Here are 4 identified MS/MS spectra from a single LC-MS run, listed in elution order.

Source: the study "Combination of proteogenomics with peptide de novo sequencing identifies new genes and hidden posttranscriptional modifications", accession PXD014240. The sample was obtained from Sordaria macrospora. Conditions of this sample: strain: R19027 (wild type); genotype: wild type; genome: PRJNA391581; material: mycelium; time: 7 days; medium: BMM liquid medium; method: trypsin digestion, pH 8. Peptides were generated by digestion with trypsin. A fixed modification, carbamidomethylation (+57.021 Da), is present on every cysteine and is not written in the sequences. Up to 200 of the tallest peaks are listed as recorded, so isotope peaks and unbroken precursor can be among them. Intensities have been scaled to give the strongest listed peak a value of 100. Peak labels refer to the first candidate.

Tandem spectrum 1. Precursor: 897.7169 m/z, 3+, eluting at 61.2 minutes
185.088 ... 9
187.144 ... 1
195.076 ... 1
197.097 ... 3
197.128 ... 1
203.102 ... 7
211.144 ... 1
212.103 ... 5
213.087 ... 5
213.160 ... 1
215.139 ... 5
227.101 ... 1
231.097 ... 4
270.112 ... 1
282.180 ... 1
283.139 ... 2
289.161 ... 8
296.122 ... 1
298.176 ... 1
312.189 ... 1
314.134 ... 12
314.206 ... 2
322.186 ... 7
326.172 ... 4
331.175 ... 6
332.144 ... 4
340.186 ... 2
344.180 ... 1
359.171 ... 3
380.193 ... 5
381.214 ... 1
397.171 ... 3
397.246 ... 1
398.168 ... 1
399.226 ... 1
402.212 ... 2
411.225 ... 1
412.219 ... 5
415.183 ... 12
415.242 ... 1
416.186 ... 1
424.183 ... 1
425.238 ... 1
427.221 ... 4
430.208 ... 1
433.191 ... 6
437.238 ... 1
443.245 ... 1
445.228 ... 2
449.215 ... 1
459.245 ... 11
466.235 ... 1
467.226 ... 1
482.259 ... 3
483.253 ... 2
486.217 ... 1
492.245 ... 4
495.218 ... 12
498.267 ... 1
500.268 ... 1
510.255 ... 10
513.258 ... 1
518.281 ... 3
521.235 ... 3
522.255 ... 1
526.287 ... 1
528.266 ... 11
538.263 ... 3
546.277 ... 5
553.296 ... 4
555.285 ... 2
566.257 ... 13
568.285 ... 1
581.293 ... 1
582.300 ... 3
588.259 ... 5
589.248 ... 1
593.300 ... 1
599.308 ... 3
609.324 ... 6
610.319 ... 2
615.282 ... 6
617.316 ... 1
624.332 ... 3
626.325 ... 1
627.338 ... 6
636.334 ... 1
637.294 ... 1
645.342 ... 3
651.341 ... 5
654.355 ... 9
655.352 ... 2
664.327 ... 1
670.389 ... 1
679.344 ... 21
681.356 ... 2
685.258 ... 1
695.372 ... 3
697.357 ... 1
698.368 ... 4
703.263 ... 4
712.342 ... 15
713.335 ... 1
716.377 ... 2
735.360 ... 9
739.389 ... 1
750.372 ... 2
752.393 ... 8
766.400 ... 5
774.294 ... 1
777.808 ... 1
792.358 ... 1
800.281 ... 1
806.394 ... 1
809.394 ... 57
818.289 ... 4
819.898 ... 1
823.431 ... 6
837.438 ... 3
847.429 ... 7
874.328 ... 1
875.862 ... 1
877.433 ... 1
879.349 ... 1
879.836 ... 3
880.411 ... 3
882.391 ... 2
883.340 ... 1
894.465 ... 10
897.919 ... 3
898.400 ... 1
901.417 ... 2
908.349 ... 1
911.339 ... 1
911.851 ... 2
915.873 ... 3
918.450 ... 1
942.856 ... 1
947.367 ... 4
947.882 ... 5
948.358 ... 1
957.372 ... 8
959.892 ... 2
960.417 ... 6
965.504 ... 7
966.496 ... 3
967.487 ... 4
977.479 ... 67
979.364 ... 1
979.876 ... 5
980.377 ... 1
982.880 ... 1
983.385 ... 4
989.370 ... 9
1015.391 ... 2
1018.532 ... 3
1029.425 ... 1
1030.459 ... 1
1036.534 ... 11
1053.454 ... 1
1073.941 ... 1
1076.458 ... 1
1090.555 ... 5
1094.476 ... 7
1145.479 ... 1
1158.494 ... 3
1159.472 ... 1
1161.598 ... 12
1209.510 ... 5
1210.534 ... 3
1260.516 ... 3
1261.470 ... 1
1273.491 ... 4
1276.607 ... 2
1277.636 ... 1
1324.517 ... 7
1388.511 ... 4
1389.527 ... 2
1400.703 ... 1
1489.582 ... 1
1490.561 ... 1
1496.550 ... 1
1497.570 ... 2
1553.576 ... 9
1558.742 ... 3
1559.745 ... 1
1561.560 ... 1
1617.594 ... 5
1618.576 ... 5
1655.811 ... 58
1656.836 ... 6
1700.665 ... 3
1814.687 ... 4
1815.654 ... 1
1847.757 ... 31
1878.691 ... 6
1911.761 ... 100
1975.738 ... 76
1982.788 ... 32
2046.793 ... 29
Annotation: 203.102 [b2], 212.103 [int PGG], 283.139 [int APGG], 314.134 [b3-H2O], 314.206 [int TLV], 322.186 [y2], 326.172 [int ETL-H2O], 332.144 [b3], 344.180 [int ETL], 359.171 [y5-H2O++], 415.183 [b4-H2O], 416.186 [b4-H2O iso1], 433.191 [b4], 445.228 [int TETL], 459.245 [y3], 518.281 [a5], 528.266 [b5-H2O], 546.277 [b5], 627.338 [b6-H2O], 645.342 [b6], 698.368 [b7-H2O], 716.377 [b7], 735.360 [y5], 800.281 [y13-H2O++], 874.328 [y14-NH3++], 879.349 [y15-CH4SO++], 882.391 [y6], 911.339 [y15++], 979.364 [y17-H2O++], 979.876 [y17-NH3++], 980.377 [y17-NH3++ iso1], 1015.391 [y18-NH3++], 1029.425 [y7], 1094.476 [y8-CH4SO], 1273.491 [y9], 1324.517 [y10-CH4SO], 1388.511 [y10], 1617.594 [y13], 1700.665 [y14-CH4SO], 1878.691 [y16], 1911.761 [y17-CH4SO], 1975.738 [y17], 1982.788 [y18-CH4SO], 2046.793 [y18]
Sequence: TTETLVAPGGFGGDDDEM[Oxidation]M[Oxidation]FEHFR
Confidence: 0.99
Modifications: oxidation on M18 and oxidation on M19 | Calculated mass: 2690.1265 Da | Cleavages seen: 16 of 23 | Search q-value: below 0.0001 | Protein match: UBX domain-containing protein (SMACR_01455, A0A8S8ZTB5) | Protein positions: 168-191 | Observed mass: 2690.129 Da

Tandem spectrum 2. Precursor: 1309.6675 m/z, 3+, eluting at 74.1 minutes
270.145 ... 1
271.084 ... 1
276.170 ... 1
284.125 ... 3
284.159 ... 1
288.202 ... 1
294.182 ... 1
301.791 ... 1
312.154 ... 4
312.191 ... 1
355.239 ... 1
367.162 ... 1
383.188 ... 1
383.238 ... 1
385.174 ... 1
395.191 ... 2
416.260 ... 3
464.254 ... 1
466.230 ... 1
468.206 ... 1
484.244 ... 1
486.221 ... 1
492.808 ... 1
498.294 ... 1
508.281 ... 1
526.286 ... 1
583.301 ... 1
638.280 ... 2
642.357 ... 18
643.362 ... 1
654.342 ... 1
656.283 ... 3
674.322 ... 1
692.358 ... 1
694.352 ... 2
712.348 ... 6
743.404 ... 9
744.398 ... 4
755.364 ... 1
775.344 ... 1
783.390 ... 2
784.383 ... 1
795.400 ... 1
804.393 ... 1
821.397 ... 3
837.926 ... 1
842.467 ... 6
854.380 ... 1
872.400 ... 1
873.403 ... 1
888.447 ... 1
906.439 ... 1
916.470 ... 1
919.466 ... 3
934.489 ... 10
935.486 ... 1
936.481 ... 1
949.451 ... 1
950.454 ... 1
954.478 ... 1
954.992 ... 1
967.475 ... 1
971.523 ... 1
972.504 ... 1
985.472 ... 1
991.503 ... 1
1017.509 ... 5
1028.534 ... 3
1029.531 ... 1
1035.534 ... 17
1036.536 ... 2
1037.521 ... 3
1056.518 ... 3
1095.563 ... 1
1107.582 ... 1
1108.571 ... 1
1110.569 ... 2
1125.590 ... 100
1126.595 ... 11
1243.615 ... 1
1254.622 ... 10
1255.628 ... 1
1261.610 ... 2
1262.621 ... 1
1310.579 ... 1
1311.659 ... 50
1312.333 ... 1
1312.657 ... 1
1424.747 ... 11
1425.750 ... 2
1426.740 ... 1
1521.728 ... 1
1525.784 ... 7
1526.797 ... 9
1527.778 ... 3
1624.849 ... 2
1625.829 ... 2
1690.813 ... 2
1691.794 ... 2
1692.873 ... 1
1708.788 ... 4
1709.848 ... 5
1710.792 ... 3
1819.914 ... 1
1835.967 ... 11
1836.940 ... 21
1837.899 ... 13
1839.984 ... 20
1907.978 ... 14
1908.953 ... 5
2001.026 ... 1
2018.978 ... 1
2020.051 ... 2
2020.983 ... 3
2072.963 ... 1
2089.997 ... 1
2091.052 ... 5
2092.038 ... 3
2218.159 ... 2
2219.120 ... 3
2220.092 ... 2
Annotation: 276.170 [b2], 284.125 [int PEG], 288.202 [y2], 294.182 [int ITP-H2O], 312.154 [int PDV], 312.191 [int ITP], 385.174 [int TPEG], 416.260 [y3], 464.254 [b4], 486.221 [int PEGTT], 526.286 [int PDVTL], 642.357 [y5], 643.362 [y5 iso1], 692.358 [b6], 743.404 [y6], 795.400 [b15-H2O++], 804.393 [b15++], 821.397 [b7], 842.467 [y7], 916.470 [b8-H2O], 934.489 [b8], 935.486 [b8 iso1], 954.478 [y18++], 971.523 [y8], 1017.509 [b9-H2O], 1028.534 [y9], 1029.531 [y9 iso1], 1035.534 [b9], 1036.536 [b9 iso1], 1037.521 [b20-NH3++], 1107.582 [y10-H2O], 1108.571 [y10-NH3], 1125.590 [y10], 1126.595 [y10 iso1], 1243.615 [b11-H2O], 1254.622 [y11], 1255.628 [y11 iso1], 1261.610 [b11], 1262.621 [b11 iso1], 1311.659 [y12], 1312.657 [y12 iso1], 1424.747 [y13], 1425.750 [y13 iso1], 1525.784 [y14], 1526.797 [y14 iso1], 1624.849 [y15], 1690.813 [b16-H2O], 1691.794 [b16-NH3], 1819.914 [y17-NH3], 1836.940 [y17], 1907.978 [y18], 2020.051 [b19], 2091.052 [b20], 2092.038 [b20 iso1], 2219.120 [y21]
Sequence: FKSTVEEITPEGTTSTPTIAPDVTLGEPGEVTPEQLR
Confidence: 0.99
Modifications: none | Calculated mass: 3925.9684 Da | Cleavages seen: 24 of 36 | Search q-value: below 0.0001 | Protein match: non-specific serine/threonine protein kinase (SMACR_01810, A0A8S9A754) | Protein positions: 42-78 | Observed mass: 3925.981 Da

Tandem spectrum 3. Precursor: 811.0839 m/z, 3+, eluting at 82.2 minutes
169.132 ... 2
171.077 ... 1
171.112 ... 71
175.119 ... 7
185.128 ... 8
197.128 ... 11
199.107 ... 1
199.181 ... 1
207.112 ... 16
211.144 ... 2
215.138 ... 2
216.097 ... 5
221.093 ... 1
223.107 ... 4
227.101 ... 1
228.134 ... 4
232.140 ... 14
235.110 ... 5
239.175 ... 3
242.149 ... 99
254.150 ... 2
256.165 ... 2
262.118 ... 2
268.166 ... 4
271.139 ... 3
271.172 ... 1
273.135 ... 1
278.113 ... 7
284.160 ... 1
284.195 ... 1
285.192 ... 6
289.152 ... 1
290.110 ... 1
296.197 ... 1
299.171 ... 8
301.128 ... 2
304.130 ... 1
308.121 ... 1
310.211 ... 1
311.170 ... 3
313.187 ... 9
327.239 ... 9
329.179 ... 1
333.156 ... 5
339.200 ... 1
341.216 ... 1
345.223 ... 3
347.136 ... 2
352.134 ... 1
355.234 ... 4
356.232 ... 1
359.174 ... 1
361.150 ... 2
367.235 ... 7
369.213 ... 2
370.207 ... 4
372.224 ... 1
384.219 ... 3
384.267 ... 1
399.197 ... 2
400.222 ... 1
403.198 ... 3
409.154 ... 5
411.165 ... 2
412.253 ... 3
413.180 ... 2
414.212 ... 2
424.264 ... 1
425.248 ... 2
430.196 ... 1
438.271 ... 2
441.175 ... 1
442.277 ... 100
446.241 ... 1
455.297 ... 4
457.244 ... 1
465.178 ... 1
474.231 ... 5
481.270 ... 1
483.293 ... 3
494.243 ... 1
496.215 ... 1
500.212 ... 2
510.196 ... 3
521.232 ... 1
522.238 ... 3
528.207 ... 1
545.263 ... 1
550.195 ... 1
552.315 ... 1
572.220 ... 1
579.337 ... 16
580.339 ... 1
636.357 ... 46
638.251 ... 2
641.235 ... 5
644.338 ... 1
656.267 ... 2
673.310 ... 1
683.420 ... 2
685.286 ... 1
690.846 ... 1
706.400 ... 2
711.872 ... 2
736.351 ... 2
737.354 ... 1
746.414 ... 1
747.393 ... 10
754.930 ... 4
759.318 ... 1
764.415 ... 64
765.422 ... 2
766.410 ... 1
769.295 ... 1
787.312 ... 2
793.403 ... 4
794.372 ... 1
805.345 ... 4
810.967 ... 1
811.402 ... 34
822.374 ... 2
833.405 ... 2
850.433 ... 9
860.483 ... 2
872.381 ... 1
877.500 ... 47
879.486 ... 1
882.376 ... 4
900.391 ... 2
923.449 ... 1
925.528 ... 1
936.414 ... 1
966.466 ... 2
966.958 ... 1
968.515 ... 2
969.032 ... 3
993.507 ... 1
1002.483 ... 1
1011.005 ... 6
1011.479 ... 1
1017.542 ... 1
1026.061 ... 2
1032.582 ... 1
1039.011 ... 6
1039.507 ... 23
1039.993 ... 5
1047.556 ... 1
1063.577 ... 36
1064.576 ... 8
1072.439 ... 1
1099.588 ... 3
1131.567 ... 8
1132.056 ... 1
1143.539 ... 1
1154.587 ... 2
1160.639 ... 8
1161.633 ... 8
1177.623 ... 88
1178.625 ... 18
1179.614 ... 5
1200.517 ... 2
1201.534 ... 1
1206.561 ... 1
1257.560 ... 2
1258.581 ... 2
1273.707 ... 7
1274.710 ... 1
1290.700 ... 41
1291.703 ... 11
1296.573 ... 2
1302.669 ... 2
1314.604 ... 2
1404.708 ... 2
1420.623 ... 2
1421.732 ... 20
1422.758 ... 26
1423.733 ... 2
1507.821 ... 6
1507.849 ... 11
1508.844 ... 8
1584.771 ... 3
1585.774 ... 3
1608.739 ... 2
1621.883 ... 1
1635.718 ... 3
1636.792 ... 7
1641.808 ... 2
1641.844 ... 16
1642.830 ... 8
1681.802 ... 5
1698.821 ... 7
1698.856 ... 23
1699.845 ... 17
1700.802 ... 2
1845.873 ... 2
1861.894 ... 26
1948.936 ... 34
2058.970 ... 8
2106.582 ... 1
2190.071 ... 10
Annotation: 171.112 [b2], 175.119 [y1], 185.128 [int AL], 211.144 [int PL], 216.097 [int GAS], 221.093 [int YG], 228.134 [int IN], 232.140 [y2], 242.149 [b3], 268.166 [int PLG], 273.135 [int NW-CO], 278.113 [int YGG], 284.195 [int VAL], 290.110 [int SYG-H2O], 299.171 [int IQG], 301.128 [int NW], 308.121 [int SYG], 313.187 [int ALGA], 327.239 [a4], 329.179 [int LGAS], 341.216 [int VALG], 345.223 [y3], 352.134 [int GYM], 355.234 [b4], 359.174 [int MIN], 409.154 [int GGYM], 412.253 [b5], 414.212 [int INW], 424.264 [y4-H2O], 425.248 [y4-NH3], 441.175 [int YGGY], 442.277 [y4], 455.297 [a6], 483.293 [b6], 522.238 [int YMIN], 552.315 [b7-H2O], 579.337 [y5], 580.339 [y5 iso1], 636.357 [y6], 747.393 [y7-NH3], 764.415 [y7], 765.422 [y7 iso1], 860.483 [y8-NH3], 877.500 [y8], 966.466 [y17-NH3++], 1039.011 [y19++], 1063.577 [y9], 1064.576 [y9 iso1], 1177.623 [y10], 1178.625 [y10 iso1], 1290.700 [y11], 1291.703 [y11 iso1], 1404.708 [y12-NH3], 1421.732 [y12], 1641.844 [y14], 1681.802 [y15-NH3], 1698.856 [y15], 1699.845 [y15 iso1], 1861.894 [y16], 1948.936 [y17], 2058.970 [y19-H2O], 2190.071 [y20]
Sequence: AVALGASYGGYMINWIQGHPLGR
Confidence: 0.99
Modifications: none | Calculated mass: 2430.2267 Da | Cleavages seen: 20 of 22 | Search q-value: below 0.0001 | Protein match: Dipeptidyl-peptidase V (SMACR_04565, A0A8S9A5Q7) | Protein positions: 586-608 | Observed mass: 2430.230 Da

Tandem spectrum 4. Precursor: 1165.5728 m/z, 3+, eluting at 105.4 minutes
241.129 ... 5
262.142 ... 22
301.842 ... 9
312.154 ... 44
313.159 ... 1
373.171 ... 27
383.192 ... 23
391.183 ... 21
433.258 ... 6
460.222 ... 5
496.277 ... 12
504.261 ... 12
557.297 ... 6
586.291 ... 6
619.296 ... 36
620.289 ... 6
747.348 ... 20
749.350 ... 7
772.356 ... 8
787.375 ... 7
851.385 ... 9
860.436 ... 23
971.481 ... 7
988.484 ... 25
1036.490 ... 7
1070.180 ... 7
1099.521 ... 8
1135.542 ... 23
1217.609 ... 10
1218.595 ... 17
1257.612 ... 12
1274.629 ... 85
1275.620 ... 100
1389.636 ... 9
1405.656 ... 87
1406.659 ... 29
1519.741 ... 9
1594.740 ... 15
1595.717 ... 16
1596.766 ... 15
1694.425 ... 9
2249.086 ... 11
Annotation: 262.142 [y2], 312.154 [int PVD], 313.159 [int PVD iso1], 373.171 [y3-H2O], 383.192 [int PVDA], 391.183 [y3], 496.277 [int PVDAL], 504.261 [y4], 586.291 [b6], 619.296 [y5], 747.348 [y6], 749.350 [b7], 860.436 [y7], 971.481 [y8-NH3], 988.484 [y8], 1036.490 [b9], 1099.521 [y9-NH3], 1135.542 [b10], 1217.609 [y10], 1257.612 [y11-NH3], 1274.629 [y11], 1275.620 [b12-H2O], 1405.656 [y12], 1406.659 [y12 iso1], 1594.740 [b15]
Sequence: DGKLGDYTWVGTLGMPVDALMGTQQLQDIEDK
Confidence: 0.90
Modifications: none | Calculated mass: 3493.6745 Da | Cleavages seen: 15 of 31 | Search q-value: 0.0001 | Protein match: Uncharacterized protein (SMACR_01474, A0A8S8ZUC3) | Protein positions: 184-215 | Observed mass: 3493.697 Da